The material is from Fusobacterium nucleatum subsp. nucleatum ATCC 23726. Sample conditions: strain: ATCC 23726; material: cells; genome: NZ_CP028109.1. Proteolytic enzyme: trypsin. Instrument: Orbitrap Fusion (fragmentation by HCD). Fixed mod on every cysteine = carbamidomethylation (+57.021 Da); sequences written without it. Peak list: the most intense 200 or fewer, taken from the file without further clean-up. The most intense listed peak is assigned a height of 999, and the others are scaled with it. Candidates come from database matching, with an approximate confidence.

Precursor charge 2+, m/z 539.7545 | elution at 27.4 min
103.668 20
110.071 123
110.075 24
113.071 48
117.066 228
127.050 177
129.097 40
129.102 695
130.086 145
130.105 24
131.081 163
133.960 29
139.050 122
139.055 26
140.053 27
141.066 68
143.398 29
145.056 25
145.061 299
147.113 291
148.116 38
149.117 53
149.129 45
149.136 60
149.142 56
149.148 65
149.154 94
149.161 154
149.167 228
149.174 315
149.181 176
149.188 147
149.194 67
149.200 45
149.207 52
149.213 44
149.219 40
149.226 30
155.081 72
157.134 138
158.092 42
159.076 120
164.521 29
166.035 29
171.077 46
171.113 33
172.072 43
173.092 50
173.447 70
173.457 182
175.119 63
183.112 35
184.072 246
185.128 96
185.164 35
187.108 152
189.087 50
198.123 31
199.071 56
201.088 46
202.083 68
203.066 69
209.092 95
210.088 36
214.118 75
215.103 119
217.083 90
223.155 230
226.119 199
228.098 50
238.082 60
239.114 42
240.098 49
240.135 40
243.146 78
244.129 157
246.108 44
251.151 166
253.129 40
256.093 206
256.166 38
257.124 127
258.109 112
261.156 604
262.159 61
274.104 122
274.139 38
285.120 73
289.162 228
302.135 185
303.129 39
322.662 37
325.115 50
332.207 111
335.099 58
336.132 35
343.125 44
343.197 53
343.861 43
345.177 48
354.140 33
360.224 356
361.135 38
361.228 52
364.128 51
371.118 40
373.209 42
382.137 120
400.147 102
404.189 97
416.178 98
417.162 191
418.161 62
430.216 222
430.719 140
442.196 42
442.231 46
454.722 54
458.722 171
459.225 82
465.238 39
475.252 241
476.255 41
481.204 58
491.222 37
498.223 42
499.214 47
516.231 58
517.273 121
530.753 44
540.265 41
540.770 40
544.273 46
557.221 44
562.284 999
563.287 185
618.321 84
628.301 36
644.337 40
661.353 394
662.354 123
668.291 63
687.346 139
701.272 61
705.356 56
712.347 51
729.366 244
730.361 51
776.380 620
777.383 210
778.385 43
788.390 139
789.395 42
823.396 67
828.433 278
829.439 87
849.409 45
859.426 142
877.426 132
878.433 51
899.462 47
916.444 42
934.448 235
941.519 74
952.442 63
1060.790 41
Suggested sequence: GSGTDVSDVNK, 99%
Modified residues: none
Elemental formula: C42H71N13O20
Bonds covered: 9 of 10
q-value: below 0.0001
Protein match: Signal recognition particle protein (ffh, D5RDD1)
Taxon: Fusobacterium nucleatum
Annotation: 117.066: a2 | 127.050: b2-H2O | 129.102: y1-H2O | 130.086: y1-NH3 | 130.105: y1-H2O 13C | 131.081: internal GT-CO | 141.066: internal GT-H2O | 145.061: b2 | 147.113: y1 | 148.116: y1 13C | 159.076: internal GT | 184.072: b3-H2O | 187.108: internal VS | 189.087: internal TD-CO | 199.071: internal TD-H2O | 202.083: b3 | 203.066: internal SD | 214.118: internal VN | 215.103: internal DV | 217.083: internal TD | 228.098: internal SGT-H2O | 243.146: y2-H2O | 244.129: y2-NH3 | 246.108: internal SGT | 256.093: internal GTD-H2O | 261.156: y2 | 262.159: y2 13C | 274.104: internal GTD | 285.120: b4-H2O | 302.135: internal DVS | 303.129: b4 | 343.197: y3-NH3 | 360.224: y3 | 361.135: internal SGTD | 361.228: y3 13C | 400.147: b5-H2O | 416.178: internal SDVN | 417.162: internal DVSD | 430.216: y8-H2O²⁺ | 430.719: y8-H2O²⁺ 13C | 458.722: y9-H2O²⁺ | 459.225: y9-H2O²⁺ 13C | 475.252: y4 | 476.255: y4 13C | 499.214: b6-H2O | 530.753: prec-H2O²⁺ | 544.273: y5-H2O | 562.284: y5 | 563.287: y5 13C | 661.353: y6 | 662.354: y6 13C | 701.272: b8-H2O | 776.380: y7 | 777.383: y7 13C | 778.385: y7 13C2 | 877.426: y8 | 878.433: y8 13C | 916.444: y9-H2O | 934.448: y9